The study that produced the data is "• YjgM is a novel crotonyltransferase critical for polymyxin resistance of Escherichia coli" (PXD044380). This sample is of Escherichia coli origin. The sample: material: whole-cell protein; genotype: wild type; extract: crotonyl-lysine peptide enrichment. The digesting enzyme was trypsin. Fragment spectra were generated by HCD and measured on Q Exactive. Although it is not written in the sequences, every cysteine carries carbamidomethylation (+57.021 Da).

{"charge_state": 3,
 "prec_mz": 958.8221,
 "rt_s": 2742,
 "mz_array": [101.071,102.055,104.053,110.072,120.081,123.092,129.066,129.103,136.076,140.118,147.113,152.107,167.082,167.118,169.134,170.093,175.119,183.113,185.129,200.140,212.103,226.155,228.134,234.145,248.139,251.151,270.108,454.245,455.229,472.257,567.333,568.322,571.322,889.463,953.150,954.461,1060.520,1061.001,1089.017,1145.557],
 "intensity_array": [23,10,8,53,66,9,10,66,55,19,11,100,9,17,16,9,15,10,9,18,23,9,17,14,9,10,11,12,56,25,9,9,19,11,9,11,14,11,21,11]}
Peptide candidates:
1. QFK(+68.03)LLGPDVGFDSINDRPMAEELSK: good
Mods: crotonylation on K3
Chemical formula: C128H200N32O41S
Calculated monoisotopic mass: 2873.4269 Da
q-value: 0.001
Protein: Uronate isomerase (uxaC, Q8XAI7)
Location: 308-332
Order taken from the database: Q1-K3, G6-D8, V9-L23
Ions assigned: a1 at 101.07; imm. E at 102.06; imm. M at 104.05; imm. F at 120.08; y1-H2O at 129.10; y1 at 147.11; y2 at 234.15; a2 at 248.14; internal-GPD at 270.11; b3-H2O at 454.25; b3-NH3 at 455.23; b3 at 472.26; b4-H2O at 567.33; precursor-NH3+++ at 953.15; y17++ at 954.46; y20++ at 1089.02; y21++ at 1145.56